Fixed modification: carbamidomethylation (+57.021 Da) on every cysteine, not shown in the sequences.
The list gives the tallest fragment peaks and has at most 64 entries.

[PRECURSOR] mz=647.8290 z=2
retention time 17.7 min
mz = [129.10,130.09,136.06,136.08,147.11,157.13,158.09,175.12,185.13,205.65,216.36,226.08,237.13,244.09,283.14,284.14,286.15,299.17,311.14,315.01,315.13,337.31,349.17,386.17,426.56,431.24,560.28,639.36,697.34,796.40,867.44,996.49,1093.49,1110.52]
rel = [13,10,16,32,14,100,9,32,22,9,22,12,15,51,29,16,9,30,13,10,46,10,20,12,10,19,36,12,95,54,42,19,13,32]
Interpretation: AINEAVHEQQR
ID confidence: 0.99
Calculated mass: 1293.6426 Da
Intensity explained: 75%
Bonds covered: 8 of 10
Precursor neutral mass: 1293.643 Da
Labelled peaks: y1 at 175.12, y3 at 431.24, y4 at 560.28, y5 at 697.34, y5 2+ at 349.17, y6 at 796.40, y7 at 867.44, y8 at 996.49, y9 at 1110.52, b2 at 185.13, b3 at 299.17, y1-NH3 at 158.09, y2-NH3 at 286.15, y9-NH3 at 1093.49, a2 at 157.13, internal-NE-H2O at 226.08, internal-VH at 237.13, internal-NE at 244.09, internal-NEA at 315.13, internal-EQQ at 386.17

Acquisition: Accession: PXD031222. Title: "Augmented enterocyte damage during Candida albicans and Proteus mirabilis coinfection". Organisms in this study: Candida albicans and Proteus mirabilis HI4320. Sample details: strain: HI4320; medium: KBM cell culture medium; treatment: none (unconditioned medium); time: 5 h. Digestion: trypsin. Source instrument: Q Exactive HF.